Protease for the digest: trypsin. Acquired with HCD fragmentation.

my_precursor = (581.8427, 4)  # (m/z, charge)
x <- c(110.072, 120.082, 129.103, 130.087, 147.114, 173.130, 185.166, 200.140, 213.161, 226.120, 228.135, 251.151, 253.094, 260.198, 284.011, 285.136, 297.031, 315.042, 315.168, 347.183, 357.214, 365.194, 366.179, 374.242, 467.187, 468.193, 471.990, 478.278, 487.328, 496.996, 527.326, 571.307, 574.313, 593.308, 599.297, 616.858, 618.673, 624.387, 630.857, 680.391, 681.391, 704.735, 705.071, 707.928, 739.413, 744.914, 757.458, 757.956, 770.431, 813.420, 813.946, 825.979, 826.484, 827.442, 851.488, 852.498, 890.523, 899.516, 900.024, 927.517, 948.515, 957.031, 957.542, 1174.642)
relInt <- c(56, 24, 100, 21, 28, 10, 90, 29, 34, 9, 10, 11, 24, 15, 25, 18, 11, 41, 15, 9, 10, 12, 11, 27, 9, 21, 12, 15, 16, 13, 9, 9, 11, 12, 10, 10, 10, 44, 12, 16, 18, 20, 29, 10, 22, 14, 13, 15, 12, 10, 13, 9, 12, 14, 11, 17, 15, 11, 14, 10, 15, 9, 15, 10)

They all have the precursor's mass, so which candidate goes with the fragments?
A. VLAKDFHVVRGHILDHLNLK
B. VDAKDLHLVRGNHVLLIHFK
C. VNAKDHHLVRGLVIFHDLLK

Option A.

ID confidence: 0.99
Fragment annotation:
imm. H 110.07
imm. F 120.08
y1-H2O 129.10
y1-NH3 130.09
y1 147.11
a2 185.17
internal AK 200.14
b2 213.16
internal LN 228.14
internal HI 251.15
internal DH 253.09
y2 260.20
internal FH 285.14
internal AKD 315.17
y3-NH3 357.21
internal HLN 365.19
internal LDH 366.18
y3 374.24
internal HLNL 478.28
y4 487.33
b5 527.33
y5 624.39
b12^2 680.39
y18^3 704.74
y18^3 iso1 705.07
y12^2 707.93
y6 739.41
y13^2 757.46
y13^2 iso1 757.96
y14^2 825.98
y14^2 iso1 826.48
y7 852.50
y15-H2O^2 890.52
y15^2 899.52
y15^2 iso1 900.02
y16-NH3^2 948.52
y16^2 957.03